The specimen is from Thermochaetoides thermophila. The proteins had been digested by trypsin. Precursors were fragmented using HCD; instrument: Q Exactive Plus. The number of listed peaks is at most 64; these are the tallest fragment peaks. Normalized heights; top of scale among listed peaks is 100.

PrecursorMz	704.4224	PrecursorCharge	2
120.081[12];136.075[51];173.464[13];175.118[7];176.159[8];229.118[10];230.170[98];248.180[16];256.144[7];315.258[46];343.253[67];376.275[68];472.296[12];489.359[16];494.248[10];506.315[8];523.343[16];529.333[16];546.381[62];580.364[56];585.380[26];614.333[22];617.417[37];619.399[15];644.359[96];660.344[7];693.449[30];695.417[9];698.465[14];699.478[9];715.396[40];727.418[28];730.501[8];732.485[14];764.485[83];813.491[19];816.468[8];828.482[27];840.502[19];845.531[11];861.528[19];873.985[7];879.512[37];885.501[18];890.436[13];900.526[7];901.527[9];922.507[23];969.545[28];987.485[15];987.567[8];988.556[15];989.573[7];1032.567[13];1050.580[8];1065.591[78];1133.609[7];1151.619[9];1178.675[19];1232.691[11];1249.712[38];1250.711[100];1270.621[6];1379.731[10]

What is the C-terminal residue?
The residue is lysine (K).

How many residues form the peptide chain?
It contains 8 residues.

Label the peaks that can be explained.
120.081 is immonium F; 230.170 is tag ion; 315.258 is a1; 343.253 is b1; 376.275 is y1; 506.315 is y2-NH3; 523.343 is y2; 529.333 is b2; 580.364 is y3; 644.359 is b3; 693.449 is y4; 695.417 is precursor-H2O²⁺; 715.396 is b4; 764.485 is y5; 828.482 is b5; 879.512 is y6; 885.501 is b6; 1032.567 is b7; 1065.591 is y7

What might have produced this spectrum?
(tmt)-IWDALGFK(tmt)
ID confidence: high, 99%
Alternatives: n/a
Likely also present: (tmt)-EIILDSSYLDLAGIK(tmt) (3+, m/z 703.41): 472.296 is b2; 489.359 is y2; 546.381 is y3; 585.380 is b3; 617.417 is y4; 698.465 is b4; 730.501 is y5; 813.491 is b5; 845.531 is y6; 900.526 is b6